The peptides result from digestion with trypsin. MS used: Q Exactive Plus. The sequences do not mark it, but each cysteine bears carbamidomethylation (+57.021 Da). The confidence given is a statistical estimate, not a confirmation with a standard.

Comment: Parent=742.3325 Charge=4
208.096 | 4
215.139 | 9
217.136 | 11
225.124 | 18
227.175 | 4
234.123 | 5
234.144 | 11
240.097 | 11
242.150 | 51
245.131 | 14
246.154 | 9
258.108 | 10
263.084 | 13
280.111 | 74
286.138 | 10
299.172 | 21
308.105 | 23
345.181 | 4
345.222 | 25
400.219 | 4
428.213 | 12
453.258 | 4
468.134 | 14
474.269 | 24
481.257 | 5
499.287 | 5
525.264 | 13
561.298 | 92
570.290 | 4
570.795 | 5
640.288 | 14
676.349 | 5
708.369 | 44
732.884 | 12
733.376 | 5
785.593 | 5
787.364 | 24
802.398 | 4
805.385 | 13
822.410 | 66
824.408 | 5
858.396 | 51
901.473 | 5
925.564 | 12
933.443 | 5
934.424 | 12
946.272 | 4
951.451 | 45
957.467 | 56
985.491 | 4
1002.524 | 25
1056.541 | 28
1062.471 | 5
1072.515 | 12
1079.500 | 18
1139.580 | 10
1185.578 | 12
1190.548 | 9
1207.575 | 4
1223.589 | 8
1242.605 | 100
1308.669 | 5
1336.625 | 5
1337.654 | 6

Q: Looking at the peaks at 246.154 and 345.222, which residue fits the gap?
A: Here the gap is 99.068, a match for valine (V) with its residue mass of 99.068.

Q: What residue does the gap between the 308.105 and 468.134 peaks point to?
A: Observed difference: 160.029. Matching residue: cysteine (C) with carbamidomethylation. Residue mass: 160.031.

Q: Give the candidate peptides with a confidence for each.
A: CFCM(ox)TDDKVDKTLEQQENFSEVAR
Certainty: 0.99

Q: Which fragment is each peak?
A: [(561.298, "y5"), (280.111, "a2"), (822.410, "y7"), (951.451, "y8"), (708.369, "y6"), (345.222, "y3"), (1002.524, "y17-NH3++"), (474.269, "y4"), (308.105, "b2"), (1079.500, "y9"), (468.134, "b3"), (805.385, "y7-NH3"), (934.424, "y8-NH3"), (240.097, "int(EQ-H2O)"), (258.108, "int(EQ)"), (246.154, "y2"), (215.139, "int(TL)"), (1190.548, "y10-NH3"), (933.443, "y8-H2O"), (1062.471, "y9-NH3"), (1336.625, "y11"), (1207.575, "y10"), (946.272, "b7")]
Another precursor seems to contribute: LQGEVVAFDYQSK, 2+, precursor 742.37. Ions: y2 234.144, b2 242.150, b3 299.172, b4 428.213, y4 525.264, y5 640.288, y6 787.364, y7 858.396, y8 957.467, y10 1185.578, y11 1242.605